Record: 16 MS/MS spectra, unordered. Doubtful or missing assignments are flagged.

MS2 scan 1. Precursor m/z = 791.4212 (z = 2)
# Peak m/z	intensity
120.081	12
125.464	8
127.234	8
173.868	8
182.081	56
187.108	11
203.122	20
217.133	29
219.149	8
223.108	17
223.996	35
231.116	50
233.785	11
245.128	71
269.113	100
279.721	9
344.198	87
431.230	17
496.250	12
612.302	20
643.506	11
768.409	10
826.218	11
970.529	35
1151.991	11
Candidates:
* MVLIGGGTGLAPFVSY 0.90
Labelled peaks:
269.113: y2
344.198: b3
245.128: internal PF
182.081: y1
231.116: b2
970.529: b11
217.133: internal PF-CO
612.302: y5
203.122: a2
431.230: internal PFVS
120.081: F immonium
187.108: internal VS
768.409: b9-H2O

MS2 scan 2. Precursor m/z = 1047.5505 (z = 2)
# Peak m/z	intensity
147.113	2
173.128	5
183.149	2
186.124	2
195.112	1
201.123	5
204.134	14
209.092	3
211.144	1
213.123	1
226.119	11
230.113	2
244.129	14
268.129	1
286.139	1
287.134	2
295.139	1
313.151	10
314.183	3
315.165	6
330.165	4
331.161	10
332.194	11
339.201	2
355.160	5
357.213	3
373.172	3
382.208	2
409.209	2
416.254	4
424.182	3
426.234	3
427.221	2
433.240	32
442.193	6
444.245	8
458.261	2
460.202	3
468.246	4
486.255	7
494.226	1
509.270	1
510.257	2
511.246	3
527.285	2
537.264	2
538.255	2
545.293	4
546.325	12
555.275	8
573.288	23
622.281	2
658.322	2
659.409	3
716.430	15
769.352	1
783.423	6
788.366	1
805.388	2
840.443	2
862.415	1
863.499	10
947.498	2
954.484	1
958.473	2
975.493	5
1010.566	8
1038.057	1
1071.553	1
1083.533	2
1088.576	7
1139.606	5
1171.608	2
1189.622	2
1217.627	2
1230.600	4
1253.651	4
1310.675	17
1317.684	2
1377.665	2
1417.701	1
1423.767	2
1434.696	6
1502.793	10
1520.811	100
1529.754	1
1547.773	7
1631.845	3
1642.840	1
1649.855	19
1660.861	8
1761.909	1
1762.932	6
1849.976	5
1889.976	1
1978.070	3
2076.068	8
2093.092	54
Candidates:
* DKSIEPLGNEFFGLITQGK isolated at M+1 0.99
Labelled peaks:
1520.811: y14
2093.092: precursor
433.240: y4
573.288: b5
1649.855: y15
1310.675: y12
716.430: y7
204.134: y2
244.129: b2
546.325: y5
226.119: b2-H2O
332.194: y3
863.499: y8
331.161: b3
1502.793: y14-H2O
313.151: b3-H2O
444.245: b4
1010.566: y9
1660.861: b15
555.275: b5-H2O
1547.773: b14
1762.932: y16
315.165: y3-NH3
783.423: b7
1434.696: b13
1849.976: y17
201.123: internal SI
173.128: internal SI-CO
1139.606: y10
545.293: a5
1253.651: y11
330.165: internal SIE
1230.600: b11
426.234: b4-H2O
1978.070: y18
314.183: y3-H2O
1631.845: y15-H2O
659.409: y6
1423.767: y13
658.322: internal PLGNEF
1083.533: b10
186.124: y2-H2O
230.113: internal TQ
458.261: internal KSIE
183.149: internal PL-CO
147.113: y1
1377.665: b12
382.208: internal PLGN
840.443: b8
427.221: b4-NH3
287.134: internal TQG
1529.754: b14-H2O
1889.976: b17
211.144: internal PL
954.484: b9
1642.840: b15-H2O
1761.909: b16

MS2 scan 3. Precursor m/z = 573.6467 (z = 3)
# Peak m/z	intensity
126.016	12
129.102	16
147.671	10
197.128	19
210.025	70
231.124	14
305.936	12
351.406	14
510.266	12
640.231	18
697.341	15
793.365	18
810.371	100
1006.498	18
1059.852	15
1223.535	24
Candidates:
* KGDKAVIPVNGEFSTR isolated at M+1 0.60
* anything else 0.40
Labelled peaks:
810.371: y7
1006.498: y9
510.266: y4

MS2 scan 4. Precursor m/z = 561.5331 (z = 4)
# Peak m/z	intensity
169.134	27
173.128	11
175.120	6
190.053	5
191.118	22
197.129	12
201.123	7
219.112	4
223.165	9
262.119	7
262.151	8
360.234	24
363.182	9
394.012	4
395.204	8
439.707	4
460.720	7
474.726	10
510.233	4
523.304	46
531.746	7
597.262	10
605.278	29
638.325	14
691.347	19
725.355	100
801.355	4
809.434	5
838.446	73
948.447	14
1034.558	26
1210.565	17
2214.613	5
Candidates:
* [+43.0058]-AFANNHHLNFPVLSDYGRK 0.75
* anything else 0.25
Labelled peaks:
725.355: y6
838.446: y7
523.304: y4
605.278: b10++
169.134: internal PV-CO
1034.558: y9
360.234: y3
191.118: internal FA-CO
948.447: b8
638.325: y5
197.129: internal PV
173.128: internal LS-CO
474.726: b8++
363.182: y6++
262.151: y4++
201.123: internal LS
531.746: b9++
262.119: b2
219.112: internal FA

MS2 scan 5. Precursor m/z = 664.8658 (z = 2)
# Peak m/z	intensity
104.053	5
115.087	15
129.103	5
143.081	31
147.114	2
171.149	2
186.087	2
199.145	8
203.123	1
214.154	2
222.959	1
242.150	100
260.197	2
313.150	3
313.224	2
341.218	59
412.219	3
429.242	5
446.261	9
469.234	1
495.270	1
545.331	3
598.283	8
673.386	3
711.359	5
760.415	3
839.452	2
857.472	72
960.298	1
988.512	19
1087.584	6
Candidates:
* [+43.0058]-VVVMPSGAVGEIK 0.90
Labelled peaks:
242.150: b2
857.472: y9
341.218: b3
143.081: b1
988.512: y10
115.087: a1
446.261: y4
199.145: internal VV
1087.584: y11
129.103: y1-H2O
429.242: y9++
104.053: M immonium
412.219: internal PSGAV
673.386: y7
760.415: y8
545.331: y5
313.150: internal PSGA
171.149: internal VV-CO
214.154: a2
260.197: y2
313.224: a3
147.114: y1

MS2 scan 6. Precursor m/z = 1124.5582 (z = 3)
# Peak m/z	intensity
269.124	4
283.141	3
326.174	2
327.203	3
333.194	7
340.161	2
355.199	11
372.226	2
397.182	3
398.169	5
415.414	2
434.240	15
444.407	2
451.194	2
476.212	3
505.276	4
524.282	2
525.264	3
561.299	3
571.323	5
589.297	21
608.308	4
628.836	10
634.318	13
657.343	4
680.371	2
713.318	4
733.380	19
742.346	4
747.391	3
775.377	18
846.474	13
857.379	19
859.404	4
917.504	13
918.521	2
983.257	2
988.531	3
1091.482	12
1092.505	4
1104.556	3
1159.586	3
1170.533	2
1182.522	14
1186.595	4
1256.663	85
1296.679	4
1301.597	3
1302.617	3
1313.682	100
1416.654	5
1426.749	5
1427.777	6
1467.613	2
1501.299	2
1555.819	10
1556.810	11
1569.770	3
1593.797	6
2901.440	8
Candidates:
* AYPSGLWSNDPIDAQTVEIGPGNAAIVEATWK isolated at M+1 0.98
Labelled peaks:
1313.682: y13
1256.663: y12
589.297: b6
733.380: y6
775.377: b7
434.240: y3
634.318: y5
917.504: y8
846.474: y7
1091.482: b10
1556.810: y15 isotope
355.199: internal PSGL
628.836: y12++
1555.819: y15
333.194: y2
1426.749: y14
1416.654: b13
1296.679: y13-NH3
269.124: internal PGN
505.276: y4
657.343: y13++
476.212: b5
525.264: internal PIDAQ
561.299: a6
1301.597: b12
988.531: y9
340.161: internal PGNA
1170.533: b11-H2O
524.282: internal PGNAAI

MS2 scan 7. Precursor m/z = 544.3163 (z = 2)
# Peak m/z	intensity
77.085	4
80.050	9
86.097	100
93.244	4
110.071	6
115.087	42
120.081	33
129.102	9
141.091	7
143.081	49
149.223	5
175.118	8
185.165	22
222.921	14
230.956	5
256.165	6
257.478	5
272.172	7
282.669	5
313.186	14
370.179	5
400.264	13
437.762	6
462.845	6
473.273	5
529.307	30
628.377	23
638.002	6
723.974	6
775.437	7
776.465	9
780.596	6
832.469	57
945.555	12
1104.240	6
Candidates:
* [+43.0058]-VLGFVEKPR 0.90
Labelled peaks:
86.097: L/I immonium
832.469: y7
143.081: b1
115.087: a1
120.081: F immonium
529.307: y4
628.377: y5
313.186: b3
400.264: y3
945.555: y8
175.118: y1
272.172: y2
775.437: y6
256.165: b2
473.273: y8++

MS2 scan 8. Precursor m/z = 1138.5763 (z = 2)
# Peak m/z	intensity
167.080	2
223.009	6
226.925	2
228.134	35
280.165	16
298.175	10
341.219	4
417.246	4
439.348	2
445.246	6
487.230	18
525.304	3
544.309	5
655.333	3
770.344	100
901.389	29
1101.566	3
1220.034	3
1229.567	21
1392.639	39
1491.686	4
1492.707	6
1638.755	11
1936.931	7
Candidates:
* LNLPSIFVYGGTIMPGEWN[-17.0265]GK 0.70
* anything else 0.30
Labelled peaks:
770.344: y7
1392.639: y13
228.134: b2
901.389: y8
1229.567: y12
487.230: y4
280.165: internal LPS-H2O
1638.755: y15
298.175: internal LPS
445.246: internal PSIF
544.309: internal PSIFV
341.219: b3
1491.686: y14
525.304: b5

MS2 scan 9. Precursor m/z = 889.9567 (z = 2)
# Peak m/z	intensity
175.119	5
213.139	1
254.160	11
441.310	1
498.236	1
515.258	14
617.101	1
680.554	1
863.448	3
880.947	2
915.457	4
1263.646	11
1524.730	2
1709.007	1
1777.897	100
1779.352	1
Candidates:
* PRPIHFDLTADNPER isolated at M+1 0.90
Labelled peaks:
1777.897: precursor
515.258: y4
1263.646: b11
254.160: b2
175.119: y1
915.457: y8
863.448: b7
1524.730: y13
880.947: precursor-NH3++
498.236: y4-NH3

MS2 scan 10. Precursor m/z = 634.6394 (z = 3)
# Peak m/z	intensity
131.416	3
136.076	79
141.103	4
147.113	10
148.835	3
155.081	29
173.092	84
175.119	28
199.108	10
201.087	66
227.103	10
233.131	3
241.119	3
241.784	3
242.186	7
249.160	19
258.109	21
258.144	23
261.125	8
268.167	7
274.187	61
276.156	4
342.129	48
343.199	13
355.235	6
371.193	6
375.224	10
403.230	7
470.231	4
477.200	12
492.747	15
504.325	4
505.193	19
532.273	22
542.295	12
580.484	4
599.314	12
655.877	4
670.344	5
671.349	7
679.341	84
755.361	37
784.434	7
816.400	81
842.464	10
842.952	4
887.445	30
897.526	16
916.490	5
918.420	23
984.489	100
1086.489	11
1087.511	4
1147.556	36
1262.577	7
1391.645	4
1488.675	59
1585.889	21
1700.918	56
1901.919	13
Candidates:
* N[+0.9840]GLKPEDYPAHFEEVR 0.90
Labelled peaks:
984.489: y8
679.341: y5
816.400: y6
136.076: Y immonium
274.187: y2
1488.675: y12
342.129: internal PED
755.361: b7
1147.556: y9
887.445: y7
175.119: y1
918.420: b8
258.144: a3
532.273: y4
505.193: internal PEDY
492.747: y8++
227.103: internal PE
199.108: b4-NH3++
261.125: internal YP
242.186: internal LK
403.230: y3
1262.577: y10

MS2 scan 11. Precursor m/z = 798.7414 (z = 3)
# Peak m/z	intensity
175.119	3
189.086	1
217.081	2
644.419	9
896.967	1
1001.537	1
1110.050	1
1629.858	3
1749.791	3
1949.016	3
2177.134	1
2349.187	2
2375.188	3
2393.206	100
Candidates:
* SEIDRYPNEATVGTTDIVTRR isolated at M+1 0.90
Labelled peaks:
2393.206: precursor
644.419: y5
1949.016: y17
1629.858: y15
1749.791: b16
175.119: y1
217.081: b2
189.086: a2
1001.537: y9-NH3
1110.050: b20++
896.967: y16++
2177.134: y19

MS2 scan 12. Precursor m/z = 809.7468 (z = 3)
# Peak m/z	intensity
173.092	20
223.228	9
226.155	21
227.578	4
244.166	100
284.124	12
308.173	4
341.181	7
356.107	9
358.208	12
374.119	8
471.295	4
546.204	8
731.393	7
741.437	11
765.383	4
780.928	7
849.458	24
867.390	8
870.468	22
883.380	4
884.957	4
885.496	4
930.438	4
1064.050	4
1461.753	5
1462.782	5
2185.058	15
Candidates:
* ATEEDLAHVAVK[+42.0106]NHENGVLNPK 0.35
* anything else 0.65
Labelled peaks:
244.166: y2
849.458: y15++
870.468: y8
226.155: y2-H2O
173.092: b2
358.208: y3
284.124: b3-H2O
356.107: internal EED-H2O
867.390: b8
374.119: internal EED
546.204: b5
731.393: y13++
341.181: y3-NH3
780.928: y14++
471.295: y4
308.173: internal AHV

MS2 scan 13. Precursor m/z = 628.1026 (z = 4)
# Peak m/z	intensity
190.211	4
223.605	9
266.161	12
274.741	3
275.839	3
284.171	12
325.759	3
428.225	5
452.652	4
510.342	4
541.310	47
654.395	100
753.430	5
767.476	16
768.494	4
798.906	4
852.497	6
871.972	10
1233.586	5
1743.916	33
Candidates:
* [+43.0058]-RLDLIIPHERLEEVNEILHK 0.40
* anything else 0.60
Labelled peaks:
654.395: b5
541.310: b4
767.476: b6
284.171: y2
266.161: y2-H2O
871.972: y14++
852.497: y7
428.225: b3
753.430: y6
510.342: y4

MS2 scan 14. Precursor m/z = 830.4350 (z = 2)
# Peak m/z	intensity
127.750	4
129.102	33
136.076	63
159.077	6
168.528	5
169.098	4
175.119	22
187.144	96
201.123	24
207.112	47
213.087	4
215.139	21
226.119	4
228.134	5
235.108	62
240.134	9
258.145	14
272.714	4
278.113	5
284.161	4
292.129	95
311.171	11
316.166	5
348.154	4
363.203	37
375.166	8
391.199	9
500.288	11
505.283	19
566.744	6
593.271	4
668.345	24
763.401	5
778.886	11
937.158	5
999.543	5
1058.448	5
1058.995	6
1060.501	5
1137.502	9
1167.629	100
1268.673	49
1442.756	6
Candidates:
* YAGVTPAFAIYNMIK isolated at M+1 0.99
Labelled peaks:
1167.629: y10
292.129: b3
136.076: Y immonium
235.108: b2
1268.673: y11
207.112: a2
363.203: a4
129.102: y1-H2O
201.123: internal VT
668.345: y5
505.283: y4
258.145: internal GVT
500.288: internal PAFAI
240.134: internal GVT-H2O
391.199: b4
999.543: y8
316.166: internal PAF
278.113: internal YN
228.134: internal AGV
169.098: internal PA

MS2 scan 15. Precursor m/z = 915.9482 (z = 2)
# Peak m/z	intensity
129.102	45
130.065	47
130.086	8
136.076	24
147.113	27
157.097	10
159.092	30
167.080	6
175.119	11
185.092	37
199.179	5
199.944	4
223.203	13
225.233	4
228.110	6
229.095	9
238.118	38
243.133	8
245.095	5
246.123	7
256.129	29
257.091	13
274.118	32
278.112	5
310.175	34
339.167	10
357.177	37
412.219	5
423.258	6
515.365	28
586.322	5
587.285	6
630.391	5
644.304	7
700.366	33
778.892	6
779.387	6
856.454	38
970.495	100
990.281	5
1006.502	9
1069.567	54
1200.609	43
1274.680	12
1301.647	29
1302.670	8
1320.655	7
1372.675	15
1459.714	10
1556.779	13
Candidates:
* WSPSATMVNGVNYLYK isolated at M+1 0.99
Labelled peaks:
970.495: y8
1069.567: y9
129.102: y1-H2O
1200.609: y10
856.454: y7
238.118: internal PSA-H2O
185.092: internal SP
357.177: internal PSAT
310.175: y2
700.366: y5
274.118: b2
159.092: W immonium
256.129: internal PSA
1301.647: y11
147.113: y1
136.076: Y immonium
1372.675: y12
1556.779: y14
157.097: internal GV
1459.714: y13
130.086: y1-NH3
246.123: a2
587.285: internal PSATMV
423.258: y3
779.387: y14++ isotope
167.080: internal SP-H2O
778.892: y14++
586.322: y4
278.112: internal NY

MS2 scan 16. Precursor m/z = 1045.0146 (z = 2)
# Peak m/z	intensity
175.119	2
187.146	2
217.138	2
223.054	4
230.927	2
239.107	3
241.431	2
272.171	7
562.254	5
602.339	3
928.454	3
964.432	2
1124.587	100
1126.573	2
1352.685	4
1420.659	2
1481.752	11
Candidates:
* LTDNYEDIPVYYWQLR isolated at M+1 0.90
Labelled peaks:
1124.587: y8
1481.752: y11
1352.685: y10
928.454: y6
602.339: y4
175.119: y1
964.432: b8
187.146: a2

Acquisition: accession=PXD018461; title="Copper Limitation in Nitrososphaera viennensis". Species: Nitrososphaera viennensis EN76. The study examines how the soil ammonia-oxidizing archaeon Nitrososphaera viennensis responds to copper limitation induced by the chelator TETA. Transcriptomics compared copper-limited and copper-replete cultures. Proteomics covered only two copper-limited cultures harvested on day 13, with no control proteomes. Protease: trypsin. Data acquired on Q Exactive Plus. The peak lists were processed by MaxQuant, which moves fragments of known charge to their 1+ m/z.